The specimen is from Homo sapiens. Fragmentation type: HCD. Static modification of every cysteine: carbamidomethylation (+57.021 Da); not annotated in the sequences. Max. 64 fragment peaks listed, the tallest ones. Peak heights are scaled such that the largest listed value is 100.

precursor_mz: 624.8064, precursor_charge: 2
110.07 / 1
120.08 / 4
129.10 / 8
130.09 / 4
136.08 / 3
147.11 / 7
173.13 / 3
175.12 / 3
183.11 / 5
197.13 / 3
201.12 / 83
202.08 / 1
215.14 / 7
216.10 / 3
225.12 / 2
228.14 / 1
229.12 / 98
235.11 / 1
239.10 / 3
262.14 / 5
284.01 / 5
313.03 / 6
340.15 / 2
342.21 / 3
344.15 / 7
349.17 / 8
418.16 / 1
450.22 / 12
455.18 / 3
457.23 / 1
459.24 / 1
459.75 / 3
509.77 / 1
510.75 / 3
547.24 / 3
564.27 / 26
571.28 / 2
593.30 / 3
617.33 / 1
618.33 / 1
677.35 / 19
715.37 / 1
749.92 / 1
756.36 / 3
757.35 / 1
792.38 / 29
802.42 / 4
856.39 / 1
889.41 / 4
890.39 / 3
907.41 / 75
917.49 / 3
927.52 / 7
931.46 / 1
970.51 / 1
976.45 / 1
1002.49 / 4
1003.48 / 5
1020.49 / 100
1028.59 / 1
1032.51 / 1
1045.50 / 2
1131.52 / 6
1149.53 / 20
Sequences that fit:
  VEIDDINTSDK - 0.99
Mods: none
Calculated monoisotopic mass: 1247.5881 Da
Error: +8.1 ppm
Intensity explained: 83%
Source protein: Centrosomal protein 43 (CEP43, O95684)
Protein positions: 365-375
Ion assignments:
110.07 / 1 ?
120.08 / 4 ?
129.10 / 8 y1-H2O
130.09 / 4 y1-NH3
136.08 / 3 ?
147.11 / 7 y1
173.13 / 3 ?
175.12 / 3 ?
183.11 / 5 ?
197.13 / 3 ?
201.12 / 83 a2
202.08 / 1 ?
215.14 / 7 ?
216.10 / 3 int(NT)
225.12 / 2 ?
228.14 / 1 int(IN)
229.12 / 98 b2
235.11 / 1 ?
239.10 / 3 ?
262.14 / 5 y2
284.01 / 5 ?
313.03 / 6 ?
340.15 / 2 ?
342.21 / 3 b3
344.15 / 7 int(IDD)
349.17 / 8 y3
418.16 / 1 int(NTSD)
450.22 / 12 y4
455.18 / 3 ?
457.23 / 1 b4
459.24 / 1 ?
459.75 / 3 ?
509.77 / 1 ?
510.75 / 3 y9++
547.24 / 3 y5-NH3
564.27 / 26 y5
571.28 / 2 ?
593.30 / 3 ?
617.33 / 1 ?
618.33 / 1 ?
677.35 / 19 y6
715.37 / 1 ?
749.92 / 1 ?
756.36 / 3 ?
757.35 / 1 ?
792.38 / 29 y7
802.42 / 4 ?
856.39 / 1 ?
889.41 / 4 ?
890.39 / 3 ?
907.41 / 75 y8
917.49 / 3 ?
927.52 / 7 ?
931.46 / 1 ?
970.51 / 1 ?
976.45 / 1 ?
1002.49 / 4 y9-H2O
1003.48 / 5 ?
1020.49 / 100 y9
1028.59 / 1 ?
1032.51 / 1 ?
1045.50 / 2 ?
1131.52 / 6 y10-H2O
1149.53 / 20 y10